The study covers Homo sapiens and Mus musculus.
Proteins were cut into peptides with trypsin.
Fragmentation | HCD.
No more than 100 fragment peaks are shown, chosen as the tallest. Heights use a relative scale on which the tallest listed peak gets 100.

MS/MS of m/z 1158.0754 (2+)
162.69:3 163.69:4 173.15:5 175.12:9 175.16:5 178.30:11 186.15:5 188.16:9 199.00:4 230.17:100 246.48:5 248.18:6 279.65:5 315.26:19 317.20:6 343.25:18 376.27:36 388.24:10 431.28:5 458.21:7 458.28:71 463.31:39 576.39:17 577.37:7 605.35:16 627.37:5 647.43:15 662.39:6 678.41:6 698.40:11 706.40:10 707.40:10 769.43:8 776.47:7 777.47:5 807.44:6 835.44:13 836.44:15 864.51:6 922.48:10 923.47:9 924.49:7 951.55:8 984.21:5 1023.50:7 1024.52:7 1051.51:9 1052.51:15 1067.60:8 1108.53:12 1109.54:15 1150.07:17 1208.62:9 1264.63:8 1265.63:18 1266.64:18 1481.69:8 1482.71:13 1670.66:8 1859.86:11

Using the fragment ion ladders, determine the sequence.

The precursor's neutral mass is 2314.136 Da, given m/z 1158.0754 and charge 2+.

From a start of water plus a proton (19.018), the y ions read from the C-terminal end:
y1 376.27: +357.25 = K(+229.16)
y2 463.31: +87.04 = S
y3 576.39: +113.08 = L/I
y4 647.43: +71.04 = A
y5 776.47: +129.04 = E
y 1264.63: +488.16 = unidentified residues
From the last y ion up to MH+: 1050.51 = unidentified residues

Series: b; read from: N-terminus; start: a proton (1.007):
b1 343.25: +342.24 = L/I with the terminal +229.16
b2 458.28: +115.03 = D
b3 605.35: +147.07 = F
b4 706.40: +101.05 = T
b5 835.44: +129.04 = E
b6 922.48: +87.04 = S
b7 1051.51: +129.03 = E
b8 1108.53: +57.02 = G

Between the cleavages of b 1108.53 and y 776.47, by the precursor mass: 431.15 = unidentified residues

So far the sequence reads [TMT6plex]-LDFTESEG(431.15 Da)EALSK[TMT6plex], with masses in place of the unread parts. Mass does not tell L from I, so L stands for either.

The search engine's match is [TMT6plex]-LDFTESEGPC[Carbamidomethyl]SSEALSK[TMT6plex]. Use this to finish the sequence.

The gap of 431.15 is PC[Carbamidomethyl]SS, calculated 431.147.
Calculated mass 2314.140 Da; observed 2314.136 Da.

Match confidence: 99%
Peak assignments:
m/z 230.17: whole tag
m/z 315.26: a1
m/z 343.25: b1
m/z 376.27: y1
m/z 458.28: b2
m/z 463.31: y2
m/z 576.39: y3
m/z 605.35: b3
m/z 647.43: y4
m/z 678.41: a4
m/z 706.40: b4
m/z 776.47: y5
m/z 835.44: b5
m/z 922.48: b6
m/z 1051.51: b7
m/z 1108.53: b8
m/z 1109.54: b8 isotope
m/z 1264.63: y10